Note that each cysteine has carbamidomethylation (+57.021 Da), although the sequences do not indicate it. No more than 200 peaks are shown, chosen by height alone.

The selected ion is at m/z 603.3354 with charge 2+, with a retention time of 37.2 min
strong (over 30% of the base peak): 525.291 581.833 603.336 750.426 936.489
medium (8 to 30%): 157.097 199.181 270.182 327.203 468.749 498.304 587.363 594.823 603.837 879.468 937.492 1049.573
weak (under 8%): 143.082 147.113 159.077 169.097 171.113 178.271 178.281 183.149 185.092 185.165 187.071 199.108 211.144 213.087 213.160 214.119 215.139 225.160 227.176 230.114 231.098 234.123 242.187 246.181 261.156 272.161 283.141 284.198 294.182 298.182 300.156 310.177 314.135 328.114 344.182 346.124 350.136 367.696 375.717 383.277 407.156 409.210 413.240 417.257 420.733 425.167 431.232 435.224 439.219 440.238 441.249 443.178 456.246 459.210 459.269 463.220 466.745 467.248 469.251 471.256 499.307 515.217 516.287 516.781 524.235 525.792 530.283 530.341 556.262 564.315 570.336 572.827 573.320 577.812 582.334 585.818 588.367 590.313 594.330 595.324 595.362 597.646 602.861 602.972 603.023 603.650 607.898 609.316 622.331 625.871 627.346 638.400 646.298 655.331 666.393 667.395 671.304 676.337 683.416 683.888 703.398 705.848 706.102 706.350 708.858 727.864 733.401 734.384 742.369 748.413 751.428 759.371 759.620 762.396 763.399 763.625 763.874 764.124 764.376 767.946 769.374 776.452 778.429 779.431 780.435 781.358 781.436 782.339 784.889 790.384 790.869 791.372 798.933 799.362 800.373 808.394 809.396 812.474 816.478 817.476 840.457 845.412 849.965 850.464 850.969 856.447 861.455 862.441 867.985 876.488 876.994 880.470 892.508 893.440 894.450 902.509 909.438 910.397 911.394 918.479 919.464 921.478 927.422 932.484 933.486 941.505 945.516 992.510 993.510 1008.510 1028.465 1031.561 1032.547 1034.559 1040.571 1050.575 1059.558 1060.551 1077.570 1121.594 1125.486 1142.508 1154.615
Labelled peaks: {"147.113": "y1", "261.156": "y2", "417.257": "y3", "530.341": "y4", "587.363": "y5", "294.182": "y5++", "750.426": "y6", "375.717": "y6++", "879.468": "y7", "440.238": "y7++", "936.489": "y8", "468.749": "y8++", "1049.573": "y9", "525.291": "y9++", "157.097": "b1", "270.182": "b2", "327.203": "b3", "456.246": "b4", "676.337": "b6", "945.516": "b8", "1059.558": "b9", "530.283": "b9++", "570.336": "y5-NH3", "733.401": "y6-NH3", "861.455": "y7-H2O", "862.441": "y7-NH3", "431.232": "y7-H2O++", "918.479": "y8-H2O", "919.464": "y8-NH3", "1031.561": "y9-H2O", "1032.547": "y9-NH3", "516.287": "y9-H2O++", "516.781": "y9-NH3++", "242.187": "a2", "594.330": "p-H2O++", "594.823": "p-NH3++", "603.336": "p++", "159.077": "int GE-CO", "171.113": "int IG", "187.071": "int GE", "300.156": "int IGE", "350.136": "int GEY", "407.156": "int GEYG", "463.220": "int IGEY", "469.251": "y8++ M+1", "525.792": "y9++ M+1", "588.367": "y5 M+1", "595.324": "p-NH3++ M+1", "603.837": "p++ M+1", "751.428": "y6 M+1", "880.470": "y7 M+1", "937.492": "y8 M+1", "1050.575": "y9 M+1"}
Potential peptides:
1. (+43.01)-LIGEYGLRNK	0.80
Precursor neutral mass: 1204.656 Da

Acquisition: Species listed for the study: Homo sapiens and Mus musculus. Recorded for this sample: genotype: JMJD5 wild type. The digest was prepared with trypsin. Precursors were fragmented using HCD; instrument: Orbitrap Fusion Lumos.